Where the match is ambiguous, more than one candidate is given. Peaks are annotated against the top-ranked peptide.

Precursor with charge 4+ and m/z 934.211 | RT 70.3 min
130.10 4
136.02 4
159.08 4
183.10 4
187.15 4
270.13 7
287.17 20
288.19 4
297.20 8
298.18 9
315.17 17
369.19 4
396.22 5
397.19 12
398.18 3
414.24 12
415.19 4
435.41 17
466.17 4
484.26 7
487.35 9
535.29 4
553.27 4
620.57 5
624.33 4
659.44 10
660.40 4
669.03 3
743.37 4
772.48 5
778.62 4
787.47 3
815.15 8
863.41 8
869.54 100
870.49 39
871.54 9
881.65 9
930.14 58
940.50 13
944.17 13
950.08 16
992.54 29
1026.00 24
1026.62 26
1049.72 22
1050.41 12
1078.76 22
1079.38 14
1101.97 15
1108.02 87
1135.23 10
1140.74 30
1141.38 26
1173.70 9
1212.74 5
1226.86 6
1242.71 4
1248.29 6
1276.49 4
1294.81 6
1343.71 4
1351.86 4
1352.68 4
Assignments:
- 869.54: y8
- 1108.02: y31 3+
- 870.49: y8 iso1
- 1140.74: y32 3+
- 992.54: y27 3+
- 1078.76: y30 3+
- 1049.72: y29 3+
- 287.17: a2
- 315.17: b2
- 435.41: y8 2+
- 414.24: b3
- 397.19: b3-NH3
- 659.44: y6
- 298.18: b2-NH3
- 881.65: b16-H2O 2+
- 487.35: y4
- 863.41: y23 3+
- 297.20: b2-H2O
- 484.26: b4-NH3
- 396.22: b3-H2O
- 772.48: y7
- 1212.74: y11
- 778.62: y14 2+
- 159.08: immonium W
- 660.40: y6 iso1
- 743.37: b7-NH3
- 1343.71: y12
- 415.19: b3 iso1
- 1351.86: y24 2+
- 398.18: b3-NH3 iso1
Matches: {"QWVSSATSANDSFEIRPSSKPDMETIPIGDLQAR": "90%"}
Modifications: none; Calculated monoisotopic mass: 3732.8054 Da; Bonds covered: 14 of 33; From protein: Taperin (Tprn, A2AI08); Organism: Mus musculus; Stretches of unproven order: Q1-W2, A6-T7, S8-N10, S12-K20, P21-D22, E24-I26, G29-D30, L31-R34

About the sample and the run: This sample is of Mus musculus origin. The sample: strain: TX1072 female embryonic stem cell line or derived clone; material: embryonic stem cell nuclear extract; extract: anti-FLAG immunoprecipitation, on-bead digest. Digestion of the proteins employed trypsin. Mass spectrometer: Orbitrap Fusion. Fragmentation method: HCD. Fragment m/z values are accurate only to about 0.5.